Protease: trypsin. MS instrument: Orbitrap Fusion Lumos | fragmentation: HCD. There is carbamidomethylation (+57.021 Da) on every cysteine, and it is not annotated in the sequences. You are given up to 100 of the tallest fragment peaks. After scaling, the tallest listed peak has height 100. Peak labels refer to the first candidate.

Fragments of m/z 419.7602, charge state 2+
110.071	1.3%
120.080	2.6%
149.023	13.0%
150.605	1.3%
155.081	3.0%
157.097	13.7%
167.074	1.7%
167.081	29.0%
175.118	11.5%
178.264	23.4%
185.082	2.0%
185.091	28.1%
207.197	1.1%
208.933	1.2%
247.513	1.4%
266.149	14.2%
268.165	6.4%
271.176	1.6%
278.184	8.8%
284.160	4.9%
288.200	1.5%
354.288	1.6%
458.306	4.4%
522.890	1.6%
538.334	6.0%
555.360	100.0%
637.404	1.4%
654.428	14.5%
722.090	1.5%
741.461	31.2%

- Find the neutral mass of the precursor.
  Neutral mass = 2 × (m/z − 1.00728) = 837.506 Da.

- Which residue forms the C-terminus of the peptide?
  Arginine, i.e. R.

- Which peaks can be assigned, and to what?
  175.118 -> y1, 288.200 -> y2, 458.306 -> y4, 555.360 -> y5, 278.184 -> y5++, 654.428 -> y6, 741.461 -> y7, 185.091 -> b2, 284.160 -> b3, 271.176 -> y2-NH3, 538.334 -> y5-NH3, 637.404 -> y6-NH3, 167.081 -> b2-H2O, 266.149 -> b3-H2O, 157.097 -> a2, 155.081 -> internal PG, 268.165 -> internal PGL

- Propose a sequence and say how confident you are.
    PSVPGLLR: 0.99

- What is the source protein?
  Amine oxidase (MAOB, A0A096P0S6, Papio anubis), residues 479 to 486.

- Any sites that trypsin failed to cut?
  None were missed.